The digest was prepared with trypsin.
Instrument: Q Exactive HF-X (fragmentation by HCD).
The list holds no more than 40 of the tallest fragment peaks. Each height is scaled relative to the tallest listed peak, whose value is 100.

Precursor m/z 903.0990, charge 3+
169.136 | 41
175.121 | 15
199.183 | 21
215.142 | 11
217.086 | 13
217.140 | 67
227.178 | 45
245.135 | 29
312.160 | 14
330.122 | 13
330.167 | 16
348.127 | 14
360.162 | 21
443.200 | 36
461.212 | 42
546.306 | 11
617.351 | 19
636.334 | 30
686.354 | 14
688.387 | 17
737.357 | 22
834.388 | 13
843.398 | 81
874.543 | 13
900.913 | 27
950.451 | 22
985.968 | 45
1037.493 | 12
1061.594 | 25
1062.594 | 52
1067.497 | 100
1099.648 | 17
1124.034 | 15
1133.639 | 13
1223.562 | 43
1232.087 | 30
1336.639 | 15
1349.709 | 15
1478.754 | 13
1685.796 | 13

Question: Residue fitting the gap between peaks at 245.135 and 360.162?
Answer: The difference is 115.027, which corresponds to aspartate (D), residue mass 115.027.

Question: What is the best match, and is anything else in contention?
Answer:
  IMDTIYAVDPDHLGENATDFWQR [99%]

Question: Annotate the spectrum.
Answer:
1067.497 y_18²⁺
843.398 y_14²⁺
217.140 a_2
985.968 y_17²⁺
1223.562 y_10
461.212 b_4
443.200 b_4-H2O
1232.087 y_21²⁺
636.334 y_4
245.135 b_2
900.913 y_15²⁺
737.357 b_6
950.451 y_16²⁺
360.162 b_3
175.121 y_1
1336.639 y_11
1124.034 y_19²⁺
312.160 internal VDP
348.127 internal MDT
1685.796 y_14
217.086 internal DT
1037.493 y_8
215.142 internal TI

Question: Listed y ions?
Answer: y1, y4, y8, y10, y11, y14, y15, y16, y17, y18, y19 and y21.

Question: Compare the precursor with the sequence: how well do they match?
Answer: The computed m/z is 903.0867; the error is therefore +13.6 ppm.

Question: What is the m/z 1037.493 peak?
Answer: You are looking at y_8 at m/z 1037.493, which corresponds to the last 8 residues (NATDFWQR), charge 1+.